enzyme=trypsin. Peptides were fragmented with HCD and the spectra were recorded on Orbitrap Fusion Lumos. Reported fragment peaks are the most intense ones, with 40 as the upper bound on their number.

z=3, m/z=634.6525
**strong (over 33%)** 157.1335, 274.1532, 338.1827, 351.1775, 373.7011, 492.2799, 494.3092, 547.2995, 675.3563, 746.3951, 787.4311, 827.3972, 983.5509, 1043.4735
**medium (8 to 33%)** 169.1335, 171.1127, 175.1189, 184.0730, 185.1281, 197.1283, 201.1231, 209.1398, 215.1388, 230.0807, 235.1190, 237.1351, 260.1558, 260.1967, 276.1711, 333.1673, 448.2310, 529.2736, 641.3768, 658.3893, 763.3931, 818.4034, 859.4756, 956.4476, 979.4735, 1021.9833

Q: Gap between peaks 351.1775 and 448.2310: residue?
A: Observed difference: 97.0535. Matching residue: proline (P). Residue mass: 97.0528.

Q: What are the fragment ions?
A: 746.40 b7; 547.30 b5; 675.36 b6; 351.18 b3; 1043.47 y9; 338.18 b6++; 157.13 internal-AL-CO; 373.70 b7++; 827.40 y7; 274.15 b5++; 197.13 internal-PV; 169.13 internal-PV-CO; 333.17 b3-H2O; 529.27 b10-H2O++; 859.48 b8; 201.12 y2-H2O; 979.47 y9-CH4SO; 448.23 b4; 185.13 internal-AL; 956.45 y8; 209.14 a2; 276.17 internal-FK; 237.14 b2

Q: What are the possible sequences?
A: HVNPVQALSEFKAM[+15.9949]DSI
P(correct): 0.99
Competing matches: none